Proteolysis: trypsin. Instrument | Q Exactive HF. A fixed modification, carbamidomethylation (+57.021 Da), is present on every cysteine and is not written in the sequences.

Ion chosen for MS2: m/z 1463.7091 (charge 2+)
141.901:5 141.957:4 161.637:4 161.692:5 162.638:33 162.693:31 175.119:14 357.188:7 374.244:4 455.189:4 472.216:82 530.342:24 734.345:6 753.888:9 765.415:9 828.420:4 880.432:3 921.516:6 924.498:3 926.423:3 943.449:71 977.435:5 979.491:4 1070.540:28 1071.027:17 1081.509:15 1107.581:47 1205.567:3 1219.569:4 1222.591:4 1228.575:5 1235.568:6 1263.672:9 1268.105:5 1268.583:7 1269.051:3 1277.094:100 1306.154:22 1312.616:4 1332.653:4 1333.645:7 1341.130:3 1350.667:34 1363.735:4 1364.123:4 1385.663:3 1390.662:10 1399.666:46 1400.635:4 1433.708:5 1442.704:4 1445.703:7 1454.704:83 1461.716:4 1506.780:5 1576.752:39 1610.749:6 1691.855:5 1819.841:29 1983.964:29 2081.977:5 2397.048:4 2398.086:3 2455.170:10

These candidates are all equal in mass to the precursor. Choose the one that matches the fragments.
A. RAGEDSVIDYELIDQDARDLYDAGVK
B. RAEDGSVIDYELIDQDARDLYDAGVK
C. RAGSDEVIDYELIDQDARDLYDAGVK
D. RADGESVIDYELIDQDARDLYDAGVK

Result: B, RAEDGSVIDYELIDQDARDLYDAGVK. Matching the b and y ions to the spectrum gives 21 for A, 24 for B, 21 for C and 21 for D.

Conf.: confident, 99%
Interpreted peaks:
  357.188 b3
  374.244 y4
  455.189 b4-NH3
  472.216 b4
  765.415 y7
  828.420 b8
  880.432 y8
  926.423 b9-NH3
  943.449 b9
  1081.509 b19++
  1107.581 y10
  1205.567 y11-NH3
  1219.569 b21++
  1222.591 y11
  1235.568 b11
  1268.105 b22-H2O++
  1268.583 b22-NH3++
  1277.094 b22++
  1312.616 b23++
  1332.653 y12-H2O
  1333.645 y12-NH3
  1341.130 b24++
  1350.667 y12
  1385.663 y25++
  1390.662 b25++
  1454.704 prec-H2O++
  1461.716 b13
  1576.752 b14
  1691.855 y15
  1819.841 b16
  1983.964 y17
  2081.977 y18-NH3
  2455.170 y22